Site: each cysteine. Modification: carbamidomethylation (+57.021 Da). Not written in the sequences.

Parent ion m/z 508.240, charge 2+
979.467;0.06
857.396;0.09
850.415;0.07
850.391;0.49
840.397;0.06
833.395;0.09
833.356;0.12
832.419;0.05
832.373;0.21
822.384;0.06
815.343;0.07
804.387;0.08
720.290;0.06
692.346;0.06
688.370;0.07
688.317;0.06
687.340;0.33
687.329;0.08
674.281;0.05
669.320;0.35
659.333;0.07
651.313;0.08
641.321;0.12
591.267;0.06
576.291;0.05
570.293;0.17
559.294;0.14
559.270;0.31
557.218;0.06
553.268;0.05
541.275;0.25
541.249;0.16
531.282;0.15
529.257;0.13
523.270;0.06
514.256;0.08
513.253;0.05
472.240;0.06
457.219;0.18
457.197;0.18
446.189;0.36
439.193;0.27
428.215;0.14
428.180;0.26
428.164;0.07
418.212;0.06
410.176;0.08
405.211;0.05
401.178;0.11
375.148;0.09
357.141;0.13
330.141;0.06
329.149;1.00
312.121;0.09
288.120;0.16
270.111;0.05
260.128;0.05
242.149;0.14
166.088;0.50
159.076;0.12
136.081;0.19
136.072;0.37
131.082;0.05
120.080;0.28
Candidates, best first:
* SATDALQYF (99%)
Modifications: none
Molecular formula: C46H66N10O16
Calculated monoisotopic mass: 1014.4658 Da
Backbone bonds with an ion: 7 of 8
Protein: Stefin-1 (D915_009335, A0A2H1BVZ9)
Protein positions: 91-99
Measured neutral mass: 1014.465 Da
Order taken from the database: S1-A2
Interpreted peaks: {"Imm-F": 120.080, "a_2+": 131.082, "b_2+": 159.076, "y_1+": 166.088, "internal LQ": 242.149, "b_3+": 260.128, "internal ATD": 288.120, "y_2+": 329.149, "b_4-H2O+": 357.141, "b_4+": 375.148, "internal LQY": 405.211, "b_5-H2O+": 428.180, "internal DALQ": 428.215, "y_3-H2O+": 439.193, "b_5+": 446.189, "y_4-NH3+": 553.268, "b_6+": 559.270, "y_4+": 570.293, "y_5+": 641.321, "a_7+": 659.333, "b_7-H2O+": 669.320, "b_7+": 687.329, "b_8-H2O+": 832.373, "b_8-NH3+": 833.356, "b_8+": 850.391, "y_7+": 857.396}

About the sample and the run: In terms of species, the sample is from Fasciola hepatica. Conditions of this sample: material: extracellular vesicles from excretory-secretory products; time: adult stage, 5 h culture; extract: gravity flow dialysis isolation. Enzyme used for proteolysis: trypsin.